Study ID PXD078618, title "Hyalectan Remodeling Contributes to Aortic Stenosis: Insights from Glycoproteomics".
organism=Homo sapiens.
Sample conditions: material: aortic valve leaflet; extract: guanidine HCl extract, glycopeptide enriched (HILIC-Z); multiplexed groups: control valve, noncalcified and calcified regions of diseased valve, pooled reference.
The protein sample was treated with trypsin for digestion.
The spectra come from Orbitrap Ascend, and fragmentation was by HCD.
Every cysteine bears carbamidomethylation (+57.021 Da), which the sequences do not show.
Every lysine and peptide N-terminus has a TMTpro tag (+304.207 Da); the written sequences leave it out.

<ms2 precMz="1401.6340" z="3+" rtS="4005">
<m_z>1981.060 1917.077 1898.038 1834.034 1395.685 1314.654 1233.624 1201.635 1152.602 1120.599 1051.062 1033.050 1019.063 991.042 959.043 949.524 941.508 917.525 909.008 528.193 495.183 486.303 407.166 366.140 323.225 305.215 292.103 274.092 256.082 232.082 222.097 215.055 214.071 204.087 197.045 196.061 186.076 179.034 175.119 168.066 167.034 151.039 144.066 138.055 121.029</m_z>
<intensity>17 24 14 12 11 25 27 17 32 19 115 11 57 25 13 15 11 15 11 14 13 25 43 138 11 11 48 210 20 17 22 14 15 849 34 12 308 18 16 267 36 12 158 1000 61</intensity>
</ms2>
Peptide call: M[+15.9949]IENGSLSFLPTLR with an N-glycan of about 2305 Da, composition not settled, 90%
Observed mass: 4201.880 Da
Ions assigned:
| m/z | ion |
|---|---|
| 138.06 | ox HexNAc fragment |
| 144.07 | ox HexNAc fragment |
| 168.07 | ox HexNAc-2H2O |
| 175.12 | y1 |
| 186.08 | ox HexNAc-H2O |
| 204.09 | ox HexNAc |
| 305.22 | whole tag |
| 366.14 | ox HexHexNAc |
| 486.30 | y4 |
| 528.19 | ox Hex2HexNAc |
| 949.52 | Y0(2+) |
| 1051.06 | Y1(2+) |
| 1152.60 | b8 |
| 1233.62 | Y3(2+) |
| 1314.65 | Y4(2+) |
| 1395.69 | Y5(2+) |
| 1898.04 | Y0 |